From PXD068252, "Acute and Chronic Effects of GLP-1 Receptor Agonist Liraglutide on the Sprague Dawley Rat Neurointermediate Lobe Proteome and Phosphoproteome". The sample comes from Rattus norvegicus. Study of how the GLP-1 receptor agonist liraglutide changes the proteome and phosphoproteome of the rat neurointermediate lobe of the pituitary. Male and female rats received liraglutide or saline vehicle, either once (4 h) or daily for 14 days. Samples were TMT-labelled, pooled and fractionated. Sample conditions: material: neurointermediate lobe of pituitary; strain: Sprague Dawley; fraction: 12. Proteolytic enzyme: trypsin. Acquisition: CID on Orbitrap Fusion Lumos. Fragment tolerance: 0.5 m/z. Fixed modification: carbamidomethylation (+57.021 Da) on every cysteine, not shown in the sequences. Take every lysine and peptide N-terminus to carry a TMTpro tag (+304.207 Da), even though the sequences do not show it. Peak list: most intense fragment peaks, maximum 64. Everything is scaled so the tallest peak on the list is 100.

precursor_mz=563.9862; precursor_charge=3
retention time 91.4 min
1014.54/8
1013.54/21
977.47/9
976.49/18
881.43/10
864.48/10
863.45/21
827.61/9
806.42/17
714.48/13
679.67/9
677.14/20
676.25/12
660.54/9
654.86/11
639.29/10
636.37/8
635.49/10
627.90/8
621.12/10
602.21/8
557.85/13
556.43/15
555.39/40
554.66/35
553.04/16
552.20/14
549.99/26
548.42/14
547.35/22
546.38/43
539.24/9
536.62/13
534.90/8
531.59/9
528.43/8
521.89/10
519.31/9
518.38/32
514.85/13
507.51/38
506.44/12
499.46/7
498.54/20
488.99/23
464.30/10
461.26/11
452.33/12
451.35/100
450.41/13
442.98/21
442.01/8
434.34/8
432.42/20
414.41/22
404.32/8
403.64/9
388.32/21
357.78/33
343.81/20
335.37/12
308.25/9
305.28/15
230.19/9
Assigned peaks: 450.41 y3; 806.42 y6; 403.64 y6²⁺; 863.45 y7; 432.42 y7²⁺; 976.49 y8; 488.99 y8²⁺; 404.32 b1; 518.38 b2; 714.48 b4; 357.78 b4²⁺; 827.61 b5; 442.98 b6²⁺; 555.39 b8²⁺; 621.12 b9²⁺; 546.38 b8-H2O²⁺; 519.31 b2 isotope; 864.48 y7 isotope; 977.47 y8 isotope
Plausible peptides:
- VNPVLGPQMFQR	90%
Chemical formula: C70[13C]7H125N19[15N]2O19S; Calculated mass: 1688.9357 Da; Explained intensity: 34%; Bonds covered: 7 of 11